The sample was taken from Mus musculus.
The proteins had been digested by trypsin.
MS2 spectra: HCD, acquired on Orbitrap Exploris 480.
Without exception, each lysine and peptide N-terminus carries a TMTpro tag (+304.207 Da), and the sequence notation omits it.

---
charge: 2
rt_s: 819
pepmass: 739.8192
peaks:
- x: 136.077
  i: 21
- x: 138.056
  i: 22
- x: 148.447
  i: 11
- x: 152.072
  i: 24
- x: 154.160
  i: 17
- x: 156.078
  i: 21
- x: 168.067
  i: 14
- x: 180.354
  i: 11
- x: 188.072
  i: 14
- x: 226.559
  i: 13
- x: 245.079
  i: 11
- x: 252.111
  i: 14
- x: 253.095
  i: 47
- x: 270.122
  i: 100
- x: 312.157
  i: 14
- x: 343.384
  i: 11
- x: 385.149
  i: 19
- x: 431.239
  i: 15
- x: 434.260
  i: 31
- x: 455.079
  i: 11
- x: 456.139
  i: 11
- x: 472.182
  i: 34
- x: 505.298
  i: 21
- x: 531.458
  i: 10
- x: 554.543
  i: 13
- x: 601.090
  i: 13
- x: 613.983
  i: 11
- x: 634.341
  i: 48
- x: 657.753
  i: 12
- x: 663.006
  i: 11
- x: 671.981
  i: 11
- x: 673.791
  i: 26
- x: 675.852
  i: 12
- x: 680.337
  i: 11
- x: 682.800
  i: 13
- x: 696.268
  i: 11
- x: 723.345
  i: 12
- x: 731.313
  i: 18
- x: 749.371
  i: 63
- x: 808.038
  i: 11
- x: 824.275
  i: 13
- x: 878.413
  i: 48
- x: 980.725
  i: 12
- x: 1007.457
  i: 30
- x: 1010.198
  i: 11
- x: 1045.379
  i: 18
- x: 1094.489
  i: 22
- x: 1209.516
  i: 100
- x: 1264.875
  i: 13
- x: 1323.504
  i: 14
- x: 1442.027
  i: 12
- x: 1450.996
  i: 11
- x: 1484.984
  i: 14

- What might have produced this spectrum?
  EAEDEESDHN
Certainty: 0.99

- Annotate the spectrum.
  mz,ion
245.079,internal-ED
252.111,y2-H2O
253.095,y2-NH3
270.122,y2
385.149,y3
434.260,b1
472.182,y4
505.298,b2
634.341,b3
673.791,b9++
731.313,precursor-NH3++
749.371,b4
878.413,b5
1007.457,b6
1045.379,y9
1094.489,b7
1209.516,b8

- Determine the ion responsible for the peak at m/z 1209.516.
  The ion observed at m/z 1209.516 is b8. It represents the first 8 residues (EAEDEESD), charge 1+.

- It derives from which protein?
  Eukaryotic translation initiation factor 4 gamma 1 (Eif4g1, Q6NZJ6), residues 1591 to 1600.

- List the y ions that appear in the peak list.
  y2, y3, y4 and y9.